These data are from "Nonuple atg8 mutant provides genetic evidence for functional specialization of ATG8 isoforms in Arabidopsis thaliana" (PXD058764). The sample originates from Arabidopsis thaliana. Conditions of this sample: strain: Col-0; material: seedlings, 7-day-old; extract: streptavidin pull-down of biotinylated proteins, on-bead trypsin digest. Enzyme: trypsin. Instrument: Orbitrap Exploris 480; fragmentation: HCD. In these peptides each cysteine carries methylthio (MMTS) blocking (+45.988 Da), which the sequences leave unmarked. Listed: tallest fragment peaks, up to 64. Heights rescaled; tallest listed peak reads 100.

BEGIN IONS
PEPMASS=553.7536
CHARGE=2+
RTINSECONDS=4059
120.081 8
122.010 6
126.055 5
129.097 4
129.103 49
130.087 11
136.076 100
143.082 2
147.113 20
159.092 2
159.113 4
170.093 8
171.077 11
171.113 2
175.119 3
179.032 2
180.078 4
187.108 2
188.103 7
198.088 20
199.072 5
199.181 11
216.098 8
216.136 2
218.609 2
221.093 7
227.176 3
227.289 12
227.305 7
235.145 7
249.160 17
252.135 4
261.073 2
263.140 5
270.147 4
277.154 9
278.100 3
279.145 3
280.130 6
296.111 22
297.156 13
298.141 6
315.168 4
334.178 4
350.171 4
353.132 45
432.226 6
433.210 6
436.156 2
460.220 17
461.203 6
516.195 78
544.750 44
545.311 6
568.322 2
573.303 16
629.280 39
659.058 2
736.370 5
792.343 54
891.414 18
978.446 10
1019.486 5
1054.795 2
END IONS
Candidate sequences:
1. QSVYIYGCK: 99%
Mods: only the fixed ones
Molecular formula: C49H75N11O14S2
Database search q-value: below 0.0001
Neutral mass: 1105.493 Da
Residues the ladder does not order: none
What each peak is:
147.113,y1
296.111,y2
353.132,y3
516.195,y4
629.280,y5
792.343,y6
891.414,y7
978.446,y8
216.098,b2
315.168,b3
129.103,y1-H2O
130.087,y1-NH3
278.100,y2-H2O
198.088,b2-H2O
199.072,b2-NH3
297.156,b3-H2O
298.141,b3-NH3
460.220,b4-H2O
461.203,b4-NH3
573.303,b5-H2O
736.370,b6-H2O
188.103,a2
544.750,precursor-H2O(2+)
159.113,int SV-CO
187.108,int SV
221.093,int YG
235.145,int VY-CO
249.160,int YI-CO
263.140,int VY
277.154,int YI
334.178,int IYG
350.171,int SVY
136.076,Y immonium